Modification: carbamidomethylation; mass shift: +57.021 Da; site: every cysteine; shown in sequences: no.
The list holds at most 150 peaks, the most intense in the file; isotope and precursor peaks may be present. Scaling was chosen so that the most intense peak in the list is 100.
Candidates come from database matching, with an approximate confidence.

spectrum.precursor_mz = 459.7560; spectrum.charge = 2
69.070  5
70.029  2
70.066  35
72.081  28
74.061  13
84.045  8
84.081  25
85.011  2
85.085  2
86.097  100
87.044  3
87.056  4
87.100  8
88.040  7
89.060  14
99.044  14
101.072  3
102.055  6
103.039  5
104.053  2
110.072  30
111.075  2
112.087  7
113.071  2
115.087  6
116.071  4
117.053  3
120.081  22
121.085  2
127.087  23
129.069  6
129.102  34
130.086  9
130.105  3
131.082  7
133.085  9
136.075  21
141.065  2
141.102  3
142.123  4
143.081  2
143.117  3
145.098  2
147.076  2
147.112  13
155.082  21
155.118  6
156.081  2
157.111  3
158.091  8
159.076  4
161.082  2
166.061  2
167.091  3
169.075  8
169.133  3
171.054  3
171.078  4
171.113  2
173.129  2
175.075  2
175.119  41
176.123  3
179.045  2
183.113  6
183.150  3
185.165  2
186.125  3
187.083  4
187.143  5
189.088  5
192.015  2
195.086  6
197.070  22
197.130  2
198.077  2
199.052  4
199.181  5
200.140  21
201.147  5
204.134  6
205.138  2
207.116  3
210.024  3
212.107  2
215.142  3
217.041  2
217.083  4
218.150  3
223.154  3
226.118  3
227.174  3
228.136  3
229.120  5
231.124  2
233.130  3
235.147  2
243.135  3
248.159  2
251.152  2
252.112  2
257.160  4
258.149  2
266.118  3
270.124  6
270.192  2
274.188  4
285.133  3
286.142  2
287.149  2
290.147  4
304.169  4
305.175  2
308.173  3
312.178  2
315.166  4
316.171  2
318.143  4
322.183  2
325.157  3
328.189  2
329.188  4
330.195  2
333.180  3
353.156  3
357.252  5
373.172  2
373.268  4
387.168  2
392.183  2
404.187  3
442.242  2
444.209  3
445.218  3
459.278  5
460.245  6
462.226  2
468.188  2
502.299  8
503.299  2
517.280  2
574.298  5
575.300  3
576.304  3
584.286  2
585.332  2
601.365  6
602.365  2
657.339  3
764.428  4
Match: GPYVEVVR, fairly confident
PTMs: none; Monoisotopic mass: 917.4971 Da; Error: +0.4 ppm; Explained intensity: 26%; From protein: Glutathione S-transferase A4 (Gsta4, P24472); Organism: Mus musculus; Precursor neutral mass: 917.497 Da
Annotated peaks: 70.066 (immonium P), 72.081 (immonium V), 84.045 (immonium E-H2O), 102.055 (immonium E), 112.087 (immonium R-NH3), 127.087 (a2), 136.075 (immonium Y), 155.082 (b2), 158.091 (y1-NH3), 175.119 (y1), 176.123 (y1 13C), 243.135 (y4-NH3++), 257.160 (y2-NH3), 274.188 (y2), 290.147 (a3), 318.143 (b3), 328.189 (int. VEV), 392.183 (int. YVE), 502.299 (y4), 503.299 (y4 13C), 601.365 (y5), 602.365 (y5 13C), 764.428 (y6)

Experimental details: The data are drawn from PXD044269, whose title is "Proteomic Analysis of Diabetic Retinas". The sample material stems from Mus musculus. The sample: strain: C57BL/6J; material: retina; extract: global proteome (no glycan enrichment). Cleaved with trypsin. MS/MS on LTQ Orbitrap Velos, fragmentation by HCD.